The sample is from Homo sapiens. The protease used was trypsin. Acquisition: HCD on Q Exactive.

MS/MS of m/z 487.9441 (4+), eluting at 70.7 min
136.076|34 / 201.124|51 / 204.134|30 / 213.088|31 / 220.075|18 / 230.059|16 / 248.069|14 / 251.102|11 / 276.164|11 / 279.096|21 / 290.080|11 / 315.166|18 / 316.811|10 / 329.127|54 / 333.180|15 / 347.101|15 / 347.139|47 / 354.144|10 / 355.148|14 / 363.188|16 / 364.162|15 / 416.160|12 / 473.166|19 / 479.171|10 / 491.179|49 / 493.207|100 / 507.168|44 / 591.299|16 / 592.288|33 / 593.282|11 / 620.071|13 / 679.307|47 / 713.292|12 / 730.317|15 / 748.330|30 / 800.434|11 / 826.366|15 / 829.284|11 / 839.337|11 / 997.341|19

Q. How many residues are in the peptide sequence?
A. Its length is 16 residues.

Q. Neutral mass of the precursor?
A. 1947.747 Da, where the mass equals 4 times (m/z − 1.00728).

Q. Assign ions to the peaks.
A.
204.134 → y2 +GK
333.180 → y3 +E
493.207 → y4 +C[Carbamidomethyl]
679.307 → y6 +SV
839.337 → y7 +C[Carbamidomethyl]
248.069 → b2 +C[Carbamidomethyl]S
347.139 → b3 +V
507.168 → b4 +C[Carbamidomethyl]
997.341 → b8
315.166 → y3-18
713.292 → y12-17^2
230.059 → b2-18
329.127 → b3-18
220.075 → a2
479.171 → a4
213.088 → int(PD)
251.102 → int(DY-28)
279.096 → int(DY)
290.080 → int(C[Carbamidomethyl]E)
347.101 → int(C[Carbamidomethyl]EG)
491.179 → int(PDYD)
136.076 → imm. Y

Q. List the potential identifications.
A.
1. C[Carbamidomethyl]SVC[Carbamidomethyl]PDYDLC[Carbamidomethyl]SVC[Carbamidomethyl]EGK, probability 0.99

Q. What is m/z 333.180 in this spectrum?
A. The m/z 333.180 peak is y3, meaning the last 3 residues (EGK), charge 1+.

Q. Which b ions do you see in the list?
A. b2, b3, b4 and b8.

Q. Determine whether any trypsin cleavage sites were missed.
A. None present.

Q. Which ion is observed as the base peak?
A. Peak at m/z 493.207, assigned y4: the last 4 residues (CEGK), charge 1+.